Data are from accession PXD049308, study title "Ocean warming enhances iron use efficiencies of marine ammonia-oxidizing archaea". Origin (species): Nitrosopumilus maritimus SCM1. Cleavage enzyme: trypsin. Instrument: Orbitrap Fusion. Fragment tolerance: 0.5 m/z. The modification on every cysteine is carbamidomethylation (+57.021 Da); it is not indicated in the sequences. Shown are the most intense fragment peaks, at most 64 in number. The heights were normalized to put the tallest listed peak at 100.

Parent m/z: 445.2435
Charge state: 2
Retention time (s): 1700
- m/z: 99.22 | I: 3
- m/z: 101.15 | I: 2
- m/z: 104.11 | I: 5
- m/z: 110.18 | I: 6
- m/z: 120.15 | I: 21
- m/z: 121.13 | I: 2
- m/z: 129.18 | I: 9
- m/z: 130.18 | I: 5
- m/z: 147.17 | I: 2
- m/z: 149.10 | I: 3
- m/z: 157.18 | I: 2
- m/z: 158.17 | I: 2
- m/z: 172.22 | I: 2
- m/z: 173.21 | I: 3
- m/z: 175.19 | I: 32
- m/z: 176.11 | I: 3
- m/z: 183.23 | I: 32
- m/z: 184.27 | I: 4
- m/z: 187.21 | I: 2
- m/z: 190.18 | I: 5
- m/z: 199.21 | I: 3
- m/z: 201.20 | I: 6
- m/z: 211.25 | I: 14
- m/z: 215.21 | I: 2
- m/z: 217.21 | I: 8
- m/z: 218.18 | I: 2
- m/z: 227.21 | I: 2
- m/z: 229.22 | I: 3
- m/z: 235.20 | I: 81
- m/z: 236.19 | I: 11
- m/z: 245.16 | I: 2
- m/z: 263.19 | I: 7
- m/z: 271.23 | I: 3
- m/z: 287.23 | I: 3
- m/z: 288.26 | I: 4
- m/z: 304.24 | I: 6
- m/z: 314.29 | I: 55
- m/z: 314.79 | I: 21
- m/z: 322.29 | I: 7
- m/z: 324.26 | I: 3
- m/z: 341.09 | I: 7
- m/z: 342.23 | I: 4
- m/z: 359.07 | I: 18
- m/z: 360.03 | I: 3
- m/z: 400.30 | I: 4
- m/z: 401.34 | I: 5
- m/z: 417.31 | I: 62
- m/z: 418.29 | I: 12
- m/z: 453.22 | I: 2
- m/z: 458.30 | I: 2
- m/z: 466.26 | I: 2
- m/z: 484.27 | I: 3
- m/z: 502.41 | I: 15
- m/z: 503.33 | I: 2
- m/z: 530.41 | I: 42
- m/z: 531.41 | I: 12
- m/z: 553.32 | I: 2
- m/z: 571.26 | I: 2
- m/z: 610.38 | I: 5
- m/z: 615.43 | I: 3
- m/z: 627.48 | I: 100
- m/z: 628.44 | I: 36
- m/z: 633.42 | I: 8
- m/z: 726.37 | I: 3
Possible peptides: {"DFPILER": "99%"}
Error: +2.2 ppm
Explained intensity: 65%
Cleavages seen: 5 of 6
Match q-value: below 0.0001
Organism: Nitrosopumilus maritimus
Order taken from the database: D1-F2
Annotated peaks: {"imm(F)": 120.15, "y(1)-H2O": 157.18, "y(1)": 175.19, "a(2)": 235.20, "b(2)-H2O": 245.16, "b(2)": 263.19, "y(2)-NH3": 287.23, "y(2)": 304.24, "y(5)++": 314.29, "y(3)-NH3": 400.30, "y(3)": 417.31, "y(3) 13C": 418.29, "y(4)": 530.41, "y(4) 13C": 531.41, "y(5)-NH3": 610.38, "y(5)": 627.48, "y(5) 13C": 628.44}